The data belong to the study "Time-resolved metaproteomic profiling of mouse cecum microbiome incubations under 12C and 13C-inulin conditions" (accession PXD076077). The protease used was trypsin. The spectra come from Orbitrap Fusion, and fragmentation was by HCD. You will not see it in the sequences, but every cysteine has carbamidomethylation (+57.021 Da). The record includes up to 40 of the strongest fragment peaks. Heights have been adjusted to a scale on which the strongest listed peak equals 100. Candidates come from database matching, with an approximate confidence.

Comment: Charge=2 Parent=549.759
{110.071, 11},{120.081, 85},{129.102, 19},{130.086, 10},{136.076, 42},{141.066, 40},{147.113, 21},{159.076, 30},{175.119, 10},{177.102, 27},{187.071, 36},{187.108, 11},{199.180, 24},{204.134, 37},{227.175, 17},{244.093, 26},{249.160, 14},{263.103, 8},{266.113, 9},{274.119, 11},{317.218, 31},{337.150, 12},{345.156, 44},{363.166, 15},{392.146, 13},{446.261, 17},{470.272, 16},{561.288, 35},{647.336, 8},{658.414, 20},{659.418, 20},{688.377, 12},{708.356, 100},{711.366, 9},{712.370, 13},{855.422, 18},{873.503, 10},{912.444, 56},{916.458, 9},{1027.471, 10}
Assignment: ADGFFDELGK (99%)
Theoretical neutral mass: 1097.5029 Da
Cleavages seen: 9 of 9
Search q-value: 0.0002
Residues whose order the peaks leave open: none
Explained peaks: {"708.356": "y6", "120.081": "imm F", "912.444": "y8", "204.134": "y2", "187.071": "b2", "561.288": "y5", "317.218": "y3", "159.076": "a2", "244.093": "b3", "147.113": "y1", "129.102": "y1-H2O", "855.422": "y7", "446.261": "y4", "392.146": "internal FDE", "187.108": "y2-NH3", "1027.471": "y9", "130.086": "y1-NH3", "263.103": "internal FD"}